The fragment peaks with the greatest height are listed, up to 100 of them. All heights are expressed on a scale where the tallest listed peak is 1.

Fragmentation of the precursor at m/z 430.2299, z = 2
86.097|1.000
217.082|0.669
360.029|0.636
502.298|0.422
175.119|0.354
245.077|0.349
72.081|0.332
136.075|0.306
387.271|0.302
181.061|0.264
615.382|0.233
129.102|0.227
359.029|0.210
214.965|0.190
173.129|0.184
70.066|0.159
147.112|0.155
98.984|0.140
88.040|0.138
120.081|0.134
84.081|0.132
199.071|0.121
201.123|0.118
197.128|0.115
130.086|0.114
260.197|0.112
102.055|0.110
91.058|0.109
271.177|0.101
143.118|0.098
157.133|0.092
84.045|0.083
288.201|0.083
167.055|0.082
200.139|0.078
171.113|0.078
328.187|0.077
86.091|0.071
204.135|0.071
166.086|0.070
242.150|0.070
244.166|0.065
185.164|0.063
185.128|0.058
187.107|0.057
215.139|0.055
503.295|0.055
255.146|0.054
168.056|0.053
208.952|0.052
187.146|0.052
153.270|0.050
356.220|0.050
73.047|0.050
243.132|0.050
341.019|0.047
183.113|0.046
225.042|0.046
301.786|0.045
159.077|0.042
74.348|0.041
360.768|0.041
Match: DEIDVLR
Assignment confidence: 0.98
PTMs: none | Precursor mass error: +0.6 ppm | Share of listed intensity explained: 46% | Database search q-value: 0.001
Peak assignments:
y1 175.12
y2 288.20
y3 387.27
y4 502.30
y5 615.38
b2 245.08
y2-17 271.18
a1 88.04
a2 217.08
internal-EI-28 215.14
internal-EI 243.13
internal-IDV 328.19
immonium V 72.08
immonium E-18 84.05
immonium L/I 86.10
immonium E 102.06

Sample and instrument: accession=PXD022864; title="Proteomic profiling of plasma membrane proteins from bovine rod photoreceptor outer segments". Species in the dataset: Bos taurus and Mus musculus. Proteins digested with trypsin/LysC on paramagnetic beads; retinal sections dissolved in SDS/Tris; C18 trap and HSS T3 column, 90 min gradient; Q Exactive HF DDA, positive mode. The digestion used trypsin. The instrument in this experiment was Q Exactive HF; ions were fragmented by HCD.